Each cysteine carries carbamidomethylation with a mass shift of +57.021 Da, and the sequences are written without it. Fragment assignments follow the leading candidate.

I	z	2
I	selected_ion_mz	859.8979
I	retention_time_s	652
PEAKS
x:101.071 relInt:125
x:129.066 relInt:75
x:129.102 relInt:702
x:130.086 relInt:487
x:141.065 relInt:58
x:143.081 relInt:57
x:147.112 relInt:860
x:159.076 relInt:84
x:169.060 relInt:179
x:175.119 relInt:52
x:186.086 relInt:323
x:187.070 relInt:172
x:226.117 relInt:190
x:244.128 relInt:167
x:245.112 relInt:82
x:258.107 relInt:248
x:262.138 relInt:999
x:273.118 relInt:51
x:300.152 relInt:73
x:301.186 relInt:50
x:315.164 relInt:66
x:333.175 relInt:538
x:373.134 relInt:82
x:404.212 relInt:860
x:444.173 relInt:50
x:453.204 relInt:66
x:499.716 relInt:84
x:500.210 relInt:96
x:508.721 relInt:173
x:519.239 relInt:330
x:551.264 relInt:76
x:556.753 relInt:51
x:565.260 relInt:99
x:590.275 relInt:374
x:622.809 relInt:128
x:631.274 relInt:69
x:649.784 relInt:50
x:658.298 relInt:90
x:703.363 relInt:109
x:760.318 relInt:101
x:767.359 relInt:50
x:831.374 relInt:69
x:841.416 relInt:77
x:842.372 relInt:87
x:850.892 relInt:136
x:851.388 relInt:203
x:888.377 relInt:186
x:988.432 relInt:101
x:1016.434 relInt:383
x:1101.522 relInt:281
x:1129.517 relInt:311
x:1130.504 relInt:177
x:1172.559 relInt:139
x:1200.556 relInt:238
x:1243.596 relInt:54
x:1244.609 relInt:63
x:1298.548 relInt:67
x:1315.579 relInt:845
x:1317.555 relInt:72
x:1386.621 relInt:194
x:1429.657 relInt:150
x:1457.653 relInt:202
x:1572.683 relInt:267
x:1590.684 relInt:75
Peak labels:
101.071,imm. Q
129.102,y1-18
130.086,y1-17
143.081,internal AA
147.112,y1
159.076,internal AD-28
169.060,b2-17
186.086,b2
187.070,internal AD
244.128,y2-18
245.112,y2-17
258.107,internal EQ
262.138,y2
273.118,b3
300.152,internal IAD
315.164,y3-18
333.175,y3
373.134,internal DAAD
404.212,y4
499.716,b9-18^2
500.210,b9-17^2
508.721,b9^2
519.239,y5
556.753,b10-17^2
565.260,b10^2
590.275,y6
622.809,y11^2
631.274,b6
649.784,b12-17^2
658.298,b12^2
703.363,y7
760.318,b7
767.359,y14^2
850.892,precursor-18^2
851.388,precursor-17^2
888.377,b8
988.432,a9
1016.434,b9
1101.522,a10
1129.517,b10
1172.559,a11
1200.556,b11
1244.609,y11
1298.548,b12-17
1315.579,b12
1386.621,b13
1429.657,y13-17
1457.653,b14
1572.683,b15
Peptide candidates:
1. GQSSDREQQIADAADK (99%)
PTMs: none; Precursor error: -3.2 ppm; Share of listed intensity explained: 91%; Backbone bonds with an ion: 13 of 15; Order not fixed by the main ion series: G1-Q2, S4-D5

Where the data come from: Cleavage enzyme: trypsin. Mass spectrometer: Q Exactive HF. Fragmentation method: HCD.